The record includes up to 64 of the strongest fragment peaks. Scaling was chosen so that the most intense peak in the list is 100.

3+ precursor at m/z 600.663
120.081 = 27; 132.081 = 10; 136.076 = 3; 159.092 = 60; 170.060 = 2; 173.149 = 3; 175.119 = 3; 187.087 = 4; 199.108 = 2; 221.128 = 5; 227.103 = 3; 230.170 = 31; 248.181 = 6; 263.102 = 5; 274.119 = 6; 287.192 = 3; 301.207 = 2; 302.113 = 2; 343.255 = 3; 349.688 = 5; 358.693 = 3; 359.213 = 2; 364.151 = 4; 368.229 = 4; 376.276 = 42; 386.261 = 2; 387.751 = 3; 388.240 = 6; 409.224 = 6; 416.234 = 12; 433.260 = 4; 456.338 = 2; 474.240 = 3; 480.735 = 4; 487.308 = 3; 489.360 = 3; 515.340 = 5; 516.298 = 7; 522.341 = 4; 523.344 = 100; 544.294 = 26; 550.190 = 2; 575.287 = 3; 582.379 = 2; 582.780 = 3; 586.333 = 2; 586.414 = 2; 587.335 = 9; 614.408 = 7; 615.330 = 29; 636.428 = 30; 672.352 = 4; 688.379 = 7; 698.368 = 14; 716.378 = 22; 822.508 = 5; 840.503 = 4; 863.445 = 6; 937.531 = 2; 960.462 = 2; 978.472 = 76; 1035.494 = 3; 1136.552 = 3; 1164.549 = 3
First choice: (tmt)-GEQATFDWLFK(tmt)
Confidence in the match: very high, 99%
Formula: C80[13C]8H128N16[15N]2O22
Theoretical neutral mass: 1798.9660 Da
Identified fragments: 120.081 immonium F, 159.092 immonium W, 230.170 tag ion, 263.102 int. FD, 274.119 int. DW-CO, 287.192 b1, 302.113 int. DW, 364.151 int. TFD, 376.276 y1, 388.240 a2, 416.234 b2, 516.298 a3, 523.344 y2, 544.294 b3, 587.335 a4, 615.330 b4, 636.428 y3, 688.379 a5, 698.368 b5-H2O, 716.378 b5, 822.508 y4, 863.445 b6, 937.531 y5, 960.462 b7-H2O, 978.472 b7, 1136.552 a8, 1164.549 b8

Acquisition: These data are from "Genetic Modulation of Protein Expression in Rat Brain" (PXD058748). The sample is from Rattus norvegicus. Sample conditions: material: whole brain. Digestion: trypsin. Instrument used: Orbitrap Fusion. Fragmentation used: HCD.